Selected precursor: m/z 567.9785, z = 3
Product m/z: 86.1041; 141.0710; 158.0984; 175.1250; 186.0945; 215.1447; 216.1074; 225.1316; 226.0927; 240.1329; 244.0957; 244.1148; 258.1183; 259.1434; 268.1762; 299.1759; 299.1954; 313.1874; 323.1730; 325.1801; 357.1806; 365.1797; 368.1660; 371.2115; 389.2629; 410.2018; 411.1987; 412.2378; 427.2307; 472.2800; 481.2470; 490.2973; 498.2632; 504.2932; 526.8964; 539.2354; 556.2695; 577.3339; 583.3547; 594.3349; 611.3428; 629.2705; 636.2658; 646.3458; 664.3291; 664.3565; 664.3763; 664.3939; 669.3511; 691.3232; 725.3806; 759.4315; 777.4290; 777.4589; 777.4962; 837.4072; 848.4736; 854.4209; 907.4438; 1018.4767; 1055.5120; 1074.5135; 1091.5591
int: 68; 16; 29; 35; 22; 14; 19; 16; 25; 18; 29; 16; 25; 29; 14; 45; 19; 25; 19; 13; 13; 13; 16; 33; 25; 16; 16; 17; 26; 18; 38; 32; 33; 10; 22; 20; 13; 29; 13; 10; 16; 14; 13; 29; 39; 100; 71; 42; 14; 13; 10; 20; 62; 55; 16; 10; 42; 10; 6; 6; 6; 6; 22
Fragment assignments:
y2-NH3: 259.1434
b3: 299.1759
b4-NH3: 410.2018
b4: 427.2307
y4-H2O: 472.2800
b5-NH3: 481.2470
y4: 490.2973
b5: 498.2632
y5: 577.3339
a6: 583.3547
b6-NH3: 594.3349
b6: 611.3428
y6-H2O: 646.3458
y6: 664.3565
b7: 725.3806
y7-H2O: 759.4315
y7: 777.4589
b8-NH3: 837.4072
y8: 848.4736
b8: 854.4209
b9-H2O: 907.4438
y10-NH3: 1074.5135
y10: 1091.5591
Peptide: NAIQAINEAISSTLTR 99%
PTMs: none
Chemical formula: C71H124N22O26
Calculated mass: 1700.9057 Da
Backbone bonds with an ion: 10 of 15
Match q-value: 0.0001
Taxon: Helicobacter pylori
Stretches of unproven order: N1-I3, T13-R16

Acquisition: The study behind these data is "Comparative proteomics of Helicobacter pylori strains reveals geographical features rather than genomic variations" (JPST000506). The sample: organism: Helicobacter pylori. Cleavage enzyme: trypsin.